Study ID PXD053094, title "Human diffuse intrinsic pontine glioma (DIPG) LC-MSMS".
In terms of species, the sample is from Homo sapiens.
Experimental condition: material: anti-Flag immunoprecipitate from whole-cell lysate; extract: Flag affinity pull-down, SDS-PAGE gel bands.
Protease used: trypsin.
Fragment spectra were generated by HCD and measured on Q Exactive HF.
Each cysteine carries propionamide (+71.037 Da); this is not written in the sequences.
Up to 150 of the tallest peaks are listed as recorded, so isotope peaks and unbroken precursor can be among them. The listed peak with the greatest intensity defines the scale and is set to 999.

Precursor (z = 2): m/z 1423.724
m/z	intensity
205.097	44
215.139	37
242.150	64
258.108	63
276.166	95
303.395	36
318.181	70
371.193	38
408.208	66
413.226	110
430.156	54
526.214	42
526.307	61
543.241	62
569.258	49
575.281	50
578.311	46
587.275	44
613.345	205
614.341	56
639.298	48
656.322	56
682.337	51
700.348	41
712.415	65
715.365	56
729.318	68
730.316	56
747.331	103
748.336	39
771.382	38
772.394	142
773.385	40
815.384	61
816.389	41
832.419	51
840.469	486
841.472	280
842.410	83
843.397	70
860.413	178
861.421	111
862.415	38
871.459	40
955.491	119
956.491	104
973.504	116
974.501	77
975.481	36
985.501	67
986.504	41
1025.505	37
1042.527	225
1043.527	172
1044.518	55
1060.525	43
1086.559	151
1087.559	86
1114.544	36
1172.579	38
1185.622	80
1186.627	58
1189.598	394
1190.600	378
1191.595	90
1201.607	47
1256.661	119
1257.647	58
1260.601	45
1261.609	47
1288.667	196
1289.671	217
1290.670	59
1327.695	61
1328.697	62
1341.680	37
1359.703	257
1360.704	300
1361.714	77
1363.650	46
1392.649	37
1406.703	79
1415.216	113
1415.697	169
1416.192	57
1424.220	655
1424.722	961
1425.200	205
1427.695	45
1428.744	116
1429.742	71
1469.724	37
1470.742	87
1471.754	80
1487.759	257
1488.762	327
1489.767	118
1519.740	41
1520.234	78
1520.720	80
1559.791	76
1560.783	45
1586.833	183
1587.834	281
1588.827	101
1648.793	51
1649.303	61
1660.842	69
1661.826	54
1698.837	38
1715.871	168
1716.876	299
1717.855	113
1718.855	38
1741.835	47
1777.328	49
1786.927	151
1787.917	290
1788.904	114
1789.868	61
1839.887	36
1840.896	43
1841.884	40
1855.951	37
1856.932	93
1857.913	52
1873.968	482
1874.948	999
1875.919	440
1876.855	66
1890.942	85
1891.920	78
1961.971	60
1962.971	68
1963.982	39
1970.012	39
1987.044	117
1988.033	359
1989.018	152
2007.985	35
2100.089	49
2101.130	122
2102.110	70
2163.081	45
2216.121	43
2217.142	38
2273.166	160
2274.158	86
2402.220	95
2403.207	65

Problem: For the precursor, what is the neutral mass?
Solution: (m/z − 1.00728) × 2 = 2845.433 Da.

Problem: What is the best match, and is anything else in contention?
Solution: GFLQEGDLISAEVQAVFSDGAVSLHTR, 0.99

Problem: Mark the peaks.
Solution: b2 = 205.097 | int LQ = 242.150 | int QE = 258.108 | y2 = 276.166 | b3 = 318.181 | int LQE = 371.193 | y3 = 413.226 | int QEGD = 430.156 | y4 = 526.307 | b5 = 575.281 | y5 = 613.345 | y6 = 712.415 | b7-H2O = 729.318 | b7-H2O iso1 = 730.316 | b7 = 747.331 | b7 iso1 = 748.336 | a8 = 832.419 | y8 = 840.469 | y8 iso1 = 841.472 | b8-H2O = 842.410 | b8-NH3 = 843.397 | b8 = 860.413 | b8 iso1 = 861.421 | y9 = 955.491 | y9 iso1 = 956.491 | b9 = 973.504 | b9 iso1 = 974.501 | y19-NH3++ = 985.501 | y10-NH3 = 1025.505 | y10 = 1042.527 | y10 iso1 = 1043.527 | b10 = 1060.525 | b11-NH3 = 1114.544 | y11-NH3 = 1172.579 | y11 = 1189.598 | y11 iso1 = 1190.600 | y11 iso2 = 1191.595 | b12 = 1260.601 | b12 iso1 = 1261.609 | y12 = 1288.667 | y12 iso1 = 1289.671 | y12 iso2 = 1290.670 | b13-H2O = 1341.680 | b13 = 1359.703 | b13 iso1 = 1360.704 | b13 iso2 = 1361.714 | precursor-NH3++ = 1415.216 | b14-H2O = 1469.724 | y14-NH3 = 1470.742 | y14-NH3 iso1 = 1471.754 | b14 = 1487.759 | b14 iso1 = 1488.762 | b14 iso2 = 1489.767 | y15 = 1586.833 | y15 iso1 = 1587.834 | y15 iso2 = 1588.827 | y16-NH3 = 1698.837 | y16 = 1715.871 | y16 iso1 = 1716.876 | y17 = 1786.927 | b17-NH3 = 1787.917 | y18-H2O = 1855.951 | y18-NH3 = 1856.932 | y18 = 1873.968 | b18-NH3 = 1874.948 | b18 = 1891.920 | y19-NH3 = 1970.012 | y19 = 1987.044 | y20 = 2100.089 | b22-H2O = 2216.121 | b22-H2O iso1 = 2217.142